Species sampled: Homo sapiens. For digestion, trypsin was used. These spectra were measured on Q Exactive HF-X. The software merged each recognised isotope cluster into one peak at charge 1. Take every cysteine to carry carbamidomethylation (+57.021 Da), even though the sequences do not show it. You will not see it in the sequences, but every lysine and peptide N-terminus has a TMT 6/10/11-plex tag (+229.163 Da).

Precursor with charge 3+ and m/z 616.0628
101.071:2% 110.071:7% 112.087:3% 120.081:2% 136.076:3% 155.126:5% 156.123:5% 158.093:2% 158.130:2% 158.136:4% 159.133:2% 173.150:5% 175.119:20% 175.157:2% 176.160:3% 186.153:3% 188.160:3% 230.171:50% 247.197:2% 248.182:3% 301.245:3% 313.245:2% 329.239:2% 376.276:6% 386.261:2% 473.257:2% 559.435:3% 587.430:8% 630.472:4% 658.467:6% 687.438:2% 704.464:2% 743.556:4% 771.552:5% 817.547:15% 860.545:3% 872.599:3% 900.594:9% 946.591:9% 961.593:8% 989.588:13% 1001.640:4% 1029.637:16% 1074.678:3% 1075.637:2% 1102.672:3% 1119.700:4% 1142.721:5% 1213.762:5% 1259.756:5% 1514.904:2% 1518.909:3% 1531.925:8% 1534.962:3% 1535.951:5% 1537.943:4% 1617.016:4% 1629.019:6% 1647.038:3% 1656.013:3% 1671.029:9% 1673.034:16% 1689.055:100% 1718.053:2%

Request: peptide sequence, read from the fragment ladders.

From precursor m/z 616.0628 and charge 3+, the neutral mass comes to 1845.167 Da.

y ladder, read from the C-terminal end, beginning with water plus a proton (19.018):
y1 175.119: +156.101 = R
y? 704.464: +529.345 = unidentified residues
y? 817.547: +113.083 = L/I
y? 946.591: +129.044 = E
y? 1075.637: +129.046 = E
y? 1259.756: +184.119 = a gap that could be A + L/I
From the last y ion up to MH+: 586.42 = K(+229.16) with the terminal +229.16

Starting from a proton (1.007), the b series reads from the N-terminus:
b1 587.430: +586.423 = K(+229.16) with the terminal +229.16
b2 658.467: +71.037 = A
b3 771.552: +113.085 = L/I
b4 900.594: +129.042 = E
b5 1029.637: +129.043 = E
b6 1142.721: +113.084 = L/I
b7 1213.762: +71.041 = A
What is left from the last b ion to MH+ less water: 614.40 = unidentified residues

From b 1213.762, y 175.119 and the neutral mass: 458.30 = a gap that could be K(+229.16) + T

Together the steps give KALEELA(458.30 Da)R, with each open stretch written as its mass. Each L may be isoleucine.

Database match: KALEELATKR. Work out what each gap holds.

- TK[TMT6plex]: calculated 458.306, observed 458.30
Total: 1845.166 Da calculated, 1845.167 Da from the precursor.

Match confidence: 0.99
Identified fragments:
112.087,immonium R-NH3
158.093,y1-NH3
175.119,y1
230.171,intact tag
559.435,a1
587.430,b1
630.472,a2
658.467,b2
687.438,y4-NH3
704.464,y4
743.556,a3
771.552,b3
817.547,y5
872.599,a4
900.594,b4
946.591,y6
1001.640,a5
1029.637,b5
1075.637,y7
1142.721,b6
1213.762,b7
1259.756,y9